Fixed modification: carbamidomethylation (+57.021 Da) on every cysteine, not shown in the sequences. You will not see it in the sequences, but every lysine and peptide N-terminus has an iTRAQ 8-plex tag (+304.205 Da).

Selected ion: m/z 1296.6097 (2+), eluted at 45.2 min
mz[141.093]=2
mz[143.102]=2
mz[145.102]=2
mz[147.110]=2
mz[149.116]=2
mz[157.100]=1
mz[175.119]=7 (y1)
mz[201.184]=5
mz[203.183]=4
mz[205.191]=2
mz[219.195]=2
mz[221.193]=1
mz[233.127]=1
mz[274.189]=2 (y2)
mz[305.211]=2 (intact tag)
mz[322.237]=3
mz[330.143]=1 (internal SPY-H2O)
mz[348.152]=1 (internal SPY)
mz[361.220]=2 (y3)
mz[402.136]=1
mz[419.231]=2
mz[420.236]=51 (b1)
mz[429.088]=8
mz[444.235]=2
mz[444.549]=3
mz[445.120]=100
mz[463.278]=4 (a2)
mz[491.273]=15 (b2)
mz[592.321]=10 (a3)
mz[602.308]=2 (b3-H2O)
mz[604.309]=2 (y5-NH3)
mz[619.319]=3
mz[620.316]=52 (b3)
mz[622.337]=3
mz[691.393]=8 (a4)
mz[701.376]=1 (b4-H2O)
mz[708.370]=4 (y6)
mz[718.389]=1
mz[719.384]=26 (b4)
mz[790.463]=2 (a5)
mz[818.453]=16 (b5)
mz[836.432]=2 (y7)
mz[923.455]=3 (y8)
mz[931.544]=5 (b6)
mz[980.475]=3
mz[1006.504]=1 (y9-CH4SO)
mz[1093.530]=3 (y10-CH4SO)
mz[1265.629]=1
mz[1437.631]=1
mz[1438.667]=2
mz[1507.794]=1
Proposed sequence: DAEVVLCGGTESM(+15.99)SQSPYSVR (prob. 0.99)
Theoretical neutral mass: 2591.2150 Da | Precursor error: -3.9 ppm | Cleavages seen: 12 of 20 | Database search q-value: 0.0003 | Source protein: 3-ketoacyl-CoA thiolase, mitochondrial (Acaa2, P13437) | Protein positions: 110-130 | Neutral mass: 2591.205 Da

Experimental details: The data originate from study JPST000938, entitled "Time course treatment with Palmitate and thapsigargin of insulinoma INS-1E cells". Organism: Rattus rattus. Conditions of this sample: material: INS-1E insulinoma cells; strain: INS-1E. For digestion, trypsin was used. The fragmentation method was HCD, and the measurements were made on LTQ Orbitrap Velos.